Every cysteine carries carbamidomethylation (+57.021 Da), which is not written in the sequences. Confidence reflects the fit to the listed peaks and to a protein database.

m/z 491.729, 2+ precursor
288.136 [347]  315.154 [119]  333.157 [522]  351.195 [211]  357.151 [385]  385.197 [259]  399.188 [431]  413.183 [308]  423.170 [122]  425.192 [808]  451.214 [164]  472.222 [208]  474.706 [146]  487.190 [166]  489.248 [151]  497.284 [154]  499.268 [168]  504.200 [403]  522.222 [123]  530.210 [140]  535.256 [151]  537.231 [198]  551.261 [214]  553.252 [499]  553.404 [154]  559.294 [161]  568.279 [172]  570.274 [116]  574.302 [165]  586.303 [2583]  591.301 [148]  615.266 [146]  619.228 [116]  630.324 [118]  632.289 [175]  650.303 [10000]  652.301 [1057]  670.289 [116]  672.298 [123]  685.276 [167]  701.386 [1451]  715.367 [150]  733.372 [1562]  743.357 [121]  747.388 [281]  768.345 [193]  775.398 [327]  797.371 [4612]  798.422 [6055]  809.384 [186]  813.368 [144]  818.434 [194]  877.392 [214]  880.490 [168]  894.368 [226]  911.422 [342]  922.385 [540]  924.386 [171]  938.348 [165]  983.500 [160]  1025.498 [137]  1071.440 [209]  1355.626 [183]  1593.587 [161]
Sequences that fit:
- ANFPQMM(+15.99)K | 50%
- ANFPQM(+15.99)MK | 45%
Positional isomers that this scan does not fully resolve.
Labelled peaks (best match): b3 at 333.157, y6++ at 399.188, b4-NH3 at 413.183, y3 at 425.192, y4-CH4SO at 489.248, int. PQMM(+15.99) at 504.200, y4 at 553.252, y5-CH4SO at 586.303, y5 at 650.303, y6-CH4SO at 733.372, y6 at 797.371, y7 at 911.422

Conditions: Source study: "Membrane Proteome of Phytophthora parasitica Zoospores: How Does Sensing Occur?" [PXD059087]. This sample is of Phytophthora nicotianae origin. Experimental condition: material: zoospore flagella membrane fraction; time: zoospore stage; medium: V8 liquid medium, then 2% water agar for 7 days, zoospores released in water; extract: membrane-enriched (Mem-PER), SDS-PAGE gel band in-gel tryptic digest. Peptides were generated by digestion with trypsin. The data come from timsTOF Pro.